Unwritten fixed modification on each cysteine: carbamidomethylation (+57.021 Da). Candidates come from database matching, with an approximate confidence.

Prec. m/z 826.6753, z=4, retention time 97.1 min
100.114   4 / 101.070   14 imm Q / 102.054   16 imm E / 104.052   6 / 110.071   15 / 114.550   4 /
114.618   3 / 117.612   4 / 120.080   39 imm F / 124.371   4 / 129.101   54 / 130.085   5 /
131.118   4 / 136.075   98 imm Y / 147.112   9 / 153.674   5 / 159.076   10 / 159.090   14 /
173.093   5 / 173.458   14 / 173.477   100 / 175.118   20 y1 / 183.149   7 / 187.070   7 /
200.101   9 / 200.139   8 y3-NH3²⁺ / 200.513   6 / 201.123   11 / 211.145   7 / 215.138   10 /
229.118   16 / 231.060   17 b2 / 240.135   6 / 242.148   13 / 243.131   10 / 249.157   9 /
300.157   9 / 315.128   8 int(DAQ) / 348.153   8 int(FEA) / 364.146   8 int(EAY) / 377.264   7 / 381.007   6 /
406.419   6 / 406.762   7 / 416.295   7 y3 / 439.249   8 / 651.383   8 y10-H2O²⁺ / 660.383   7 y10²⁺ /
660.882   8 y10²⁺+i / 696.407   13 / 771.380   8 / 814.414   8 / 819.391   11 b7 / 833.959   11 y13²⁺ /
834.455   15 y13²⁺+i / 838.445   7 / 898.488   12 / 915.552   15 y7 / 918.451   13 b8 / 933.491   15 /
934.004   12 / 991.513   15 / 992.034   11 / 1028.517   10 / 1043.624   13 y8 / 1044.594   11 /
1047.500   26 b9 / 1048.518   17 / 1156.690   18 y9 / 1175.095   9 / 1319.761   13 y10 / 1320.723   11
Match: DDSYKPIVEYIDAQFEAYLQEELKIKR (prob. 90%)
Calculated mass: 3302.6711 Da; Mass error: +0.3 ppm; Backbone bonds with an ion: 11 of 26; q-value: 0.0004; Measured neutral mass: 3302.672 Da; Order not shown by the fragments: S3-I7, Y10-Q14, F15-A17, E21-K24, I25-K26

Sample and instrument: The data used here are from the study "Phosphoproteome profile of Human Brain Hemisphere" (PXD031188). Origin (species): Homo sapiens. Conditions of this sample: material: brain, cerebellar vermis; hemisphere: left; extract: TiO2 phosphopeptide enrichment. enzyme=trypsin. Instrument used: Orbitrap Fusion. Fragmentation used: HCD.